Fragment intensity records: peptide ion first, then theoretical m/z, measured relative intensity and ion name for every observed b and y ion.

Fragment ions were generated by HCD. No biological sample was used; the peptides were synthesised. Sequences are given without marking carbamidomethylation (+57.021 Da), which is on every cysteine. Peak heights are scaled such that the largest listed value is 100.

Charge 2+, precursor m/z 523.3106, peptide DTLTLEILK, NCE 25
147.113 8 y1
217.082 43 b2
260.197 6 y2
308.207 1 y5++
330.166 7 b3
358.731 1 y6++
373.281 5 y3
415.273 14 y7++
431.214 8 b4
465.797 2 y8++
502.324 12 y4
544.298 1 b5
615.408 33 y5
673.340 2 b6
716.455 100 y6
786.424 2 b7
829.539 72 y7
899.508 1 b8
930.587 1 y8

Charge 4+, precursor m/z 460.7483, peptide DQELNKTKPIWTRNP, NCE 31
116.071 43 y1
244.093 21 b2
373.135 8 b3
386.215 28 y3
442.243 19 y7++
452.258 12 y11+++
487.262 100 y4
532.967 18 y13+++
556.814 9 y9++
575.653 6 y14+++
620.862 8 y10++
673.342 75 y5
677.883 12 y11++
786.426 11 y6
883.478 23 y7

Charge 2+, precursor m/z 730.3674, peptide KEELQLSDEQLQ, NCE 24
147.076 100 y1
258.145 3 b2
260.160 67 y2
387.187 7 b3
388.219 8 y3
500.271 15 b4
517.262 2 y4
536.761 8 b9++
600.791 31 b10++
628.330 25 b5
632.289 5 y5
657.333 24 b11++
719.321 20 y6
741.414 49 b6
828.446 16 b7
832.405 16 y7
943.473 12 b8
960.463 7 y8
1072.516 16 b9
1200.574 61 b10
1202.590 2 y10
1313.658 54 b11

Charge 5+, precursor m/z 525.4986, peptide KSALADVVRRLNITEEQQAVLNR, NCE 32
175.119 20 y1
201.627 2 y3++
216.134 4 b2
251.161 7 y4++
289.162 25 y2
402.246 100 y3
470.782 2 b9++
471.293 1 b5
501.314 91 y4
513.311 17 b14+++
556.325 40 b15+++
572.352 68 y5
586.320 7 b6
599.339 86 b16+++
642.025 45 b17+++
684.711 16 b18+++
685.388 11 b7
700.410 13 y6
708.390 4 b19+++
833.984 4 b15++
898.505 27 b16++
962.534 15 b17++
1026.563 2 b18++

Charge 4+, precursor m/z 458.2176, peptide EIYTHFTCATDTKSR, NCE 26
175.119 1 y1
195.627 1 y3++
243.134 2 b2
246.150 35 y4++
262.151 8 y2
303.664 2 y5++
313.484 1 y8+++
354.188 5 y6++
389.706 8 y7++
441.875 39 y11+++
469.722 15 y8++
475.558 63 y12+++
491.294 7 y4
520.245 11 y9++
529.912 100 y13+++
567.607 2 y14+++
593.780 25 y10++
606.321 10 y5
662.309 15 y11++
707.368 10 y6
712.833 2 y12++
778.405 4 y7
938.436 2 y8

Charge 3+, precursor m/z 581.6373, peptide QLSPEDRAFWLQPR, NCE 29
175.119 4 y1
242.150 8 b2
272.172 9 y2
329.182 3 b3
350.200 1 y5++
400.230 9 y3
513.314 16 y4
537.304 11 y8++
594.817 20 y9++
659.339 13 y10++
699.394 11 y5
707.865 74 y11++
736.370 2 b12++
751.381 100 y12++
807.923 12 y13++
846.462 1 y6
917.499 2 y7

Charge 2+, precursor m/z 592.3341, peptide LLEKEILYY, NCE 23
182.081 90 y1
227.175 23 b2
345.145 82 y2
356.218 4 b3
363.723 1 b6++
420.265 8 b7++
458.229 7 y3
484.313 5 b4
501.797 27 b8++
535.792 2 y8++
571.313 1 y4
613.356 7 b5
700.355 1 y5
726.440 21 b6
828.450 6 y6
839.524 100 b7
957.493 36 y7
1002.587 78 b8
1070.577 5 y8

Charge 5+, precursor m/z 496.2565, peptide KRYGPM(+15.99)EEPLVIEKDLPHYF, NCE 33
166.086 26 y1
169.101 4 b4+++
253.148 1 b4++
285.203 6 b2
293.478 1 b7+++
301.674 7 b5++
329.150 18 y2
336.492 2 b8+++
375.192 11 b6++
387.869 1 y9+++
439.713 34 b7++
448.267 2 b3
460.237 11 y7++
466.208 10 y3
490.938 4 y12+++
504.234 100 b8++
520.269 1 b13+++
524.759 10 y8++
552.761 55 b9++
563.261 24 y4
581.301 29 y9++
601.310 3 b15+++
602.341 4 b5
609.303 24 b10++
630.835 20 y10++
658.837 3 b11++
676.345 4 y5
687.377 2 y11++
715.379 1 b12++
735.903 2 y12++
749.376 3 b6
791.372 6 y6
878.419 2 b7
901.461 1 b15++
919.467 8 y7
1007.461 3 b8
1048.510 7 y8
1161.594 1 y9

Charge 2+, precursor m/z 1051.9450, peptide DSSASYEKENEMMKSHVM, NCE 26
386.186 12 y3
448.167 5 b5
473.218 16 y4
601.313 11 y5
732.353 6 y6
740.273 6 b7
746.833 4 y12++
828.365 6 y13++
859.356 4 b15++
863.394 5 y7
871.881 8 y14++
907.400 8 y15++
927.885 39 b16++
950.916 9 y16++
977.419 100 b17++
994.432 23 y17++
1106.479 6 y9
1235.522 8 y10
1363.617 5 y11

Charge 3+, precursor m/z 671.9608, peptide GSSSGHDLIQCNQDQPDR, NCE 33
145.061 7 b2
175.119 37 y1
194.103 3 y3++
290.146 7 y2
371.162 4 b8++
379.675 1 y6++
387.199 100 y3
427.704 3 b9++
491.733 4 b10++
513.205 8 b6
515.257 65 y4
516.712 3 y8++
571.748 15 b11++
628.232 27 b7
628.770 2 b12++
630.284 59 y5
692.799 4 b13++
741.316 84 b8
758.343 30 y6
854.400 63 b9
872.386 36 y7
935.411 2 y16++
982.459 25 b10
1032.416 34 y8
1142.490 6 b11
1160.475 8 y9
1256.532 3 b12
1501.670 1 y12

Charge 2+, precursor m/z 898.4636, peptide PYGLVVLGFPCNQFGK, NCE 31
147.113 5 y1
204.134 9 y2
261.123 21 b2
318.145 62 b3
351.203 11 y3
431.229 75 b4
479.261 5 y4
530.297 68 b5
593.304 9 y5
629.366 41 b6
742.450 13 b7
753.335 3 y6
799.471 4 b8
850.388 100 y7
946.540 5 b9
997.456 19 y8
1054.477 79 y9
1167.562 52 y10
1266.630 43 y11
1365.698 16 y12
1535.804 5 y14

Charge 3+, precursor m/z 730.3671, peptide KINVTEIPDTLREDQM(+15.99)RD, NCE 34
134.045 8 y1
242.186 28 b2
290.146 7 y2
356.229 22 b3
455.298 13 b4
565.240 33 y4
590.275 70 y9++
696.315 40 y11++
752.857 50 y12++
817.378 26 y13++
867.902 100 y14++
917.436 33 y15++
974.457 85 y16++
1031.000 37 y17++

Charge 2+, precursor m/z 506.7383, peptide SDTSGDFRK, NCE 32
147.113 18 y1
203.066 70 b2
303.214 4 y2
304.114 19 b3
311.669 8 y5++
355.185 23 y6++
391.146 2 b4
405.709 93 y7++
433.686 2 b8++
450.282 70 y3
463.222 20 y8++
565.309 12 y4
622.331 69 y5
709.363 100 y6
810.410 66 y7
925.437 5 y8

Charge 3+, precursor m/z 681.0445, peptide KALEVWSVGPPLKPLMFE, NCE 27
148.060 48 y1
200.139 1 b2
295.129 79 y2
313.223 2 b3
364.211 1 b6++
407.727 5 b7++
426.169 4 y3
442.266 6 b4
457.261 1 b8++
485.771 9 b9++
487.773 8 y8++
534.298 4 b10++
536.299 100 y9++
541.334 18 b5
564.810 12 y10++
582.824 3 b11++
636.306 12 y5
639.366 1 b12++
727.414 16 b6
764.401 6 y6
808.482 16 b15++
814.446 28 b7
874.002 47 b16++
877.485 4 y7
913.514 41 b8
947.537 12 b17++
970.536 45 b9
974.538 51 y8
1067.588 2 b10
1071.591 28 y9
1128.612 15 y10
1277.725 4 b12